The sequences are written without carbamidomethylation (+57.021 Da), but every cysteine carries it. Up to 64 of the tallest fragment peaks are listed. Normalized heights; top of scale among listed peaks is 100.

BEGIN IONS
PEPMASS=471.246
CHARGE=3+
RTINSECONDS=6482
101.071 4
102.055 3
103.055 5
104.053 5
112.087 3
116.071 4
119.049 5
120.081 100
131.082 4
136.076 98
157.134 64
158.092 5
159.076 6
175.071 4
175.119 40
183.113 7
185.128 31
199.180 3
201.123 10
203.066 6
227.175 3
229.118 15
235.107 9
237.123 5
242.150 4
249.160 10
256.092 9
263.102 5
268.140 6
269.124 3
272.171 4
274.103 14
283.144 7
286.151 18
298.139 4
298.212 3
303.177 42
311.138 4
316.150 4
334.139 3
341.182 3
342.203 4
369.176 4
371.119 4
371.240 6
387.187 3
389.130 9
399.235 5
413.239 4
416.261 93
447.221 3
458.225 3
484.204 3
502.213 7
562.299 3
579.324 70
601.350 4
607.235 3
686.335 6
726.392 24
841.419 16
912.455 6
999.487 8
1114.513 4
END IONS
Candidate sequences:
- ALLDSADFYIQR [almost certain, 99%]
PTMs: none
Calculated mass: 1410.7143 Da
Bond coverage: 10 of 11
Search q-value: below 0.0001
Taxon: Dicentrarchus labrax
Residues whose order the peaks leave open: A1-L2
Labelled peaks: imm(Q) 101.071, imm(R-NH3) 112.087, imm(F) 120.081, internal-SA-CO 131.082, imm(Y) 136.076, a2 157.134, y1-NH3 158.092, internal-SA 159.076, internal-DS-CO 175.071, y1 175.119, b2 185.128, internal-LL-CO 199.180, internal-LD-CO 201.123, internal-DS 203.066, internal-LL 227.175, internal-LD 229.118, internal-DF-CO 235.107, internal-IQ 242.150, internal-DSA-H2O 256.092, internal-DF 263.102, internal-DSA 274.103, internal-FY-CO 283.144, y2-NH3 286.151, internal-LDS-H2O 298.139, b3 298.212, y2 303.177, internal-FY 311.138, internal-LDS 316.150, internal-ADF 334.139, internal-LLD 342.203, internal-LDSA 387.187, internal-DSAD 389.130, y3-NH3 399.235, b4 413.239, y3 416.261, y4-NH3 562.299, y4 579.324, b7 686.335, y5 726.392, y6 841.419, y7 912.455, y8 999.487, y9 1114.513

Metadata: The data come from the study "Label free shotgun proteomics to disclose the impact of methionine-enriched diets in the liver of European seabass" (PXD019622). The sample comes from Dicentrarchus labrax. Recorded for this sample: material: liver; time: 85 days of feeding. enzyme=trypsin. Run on Q Exactive.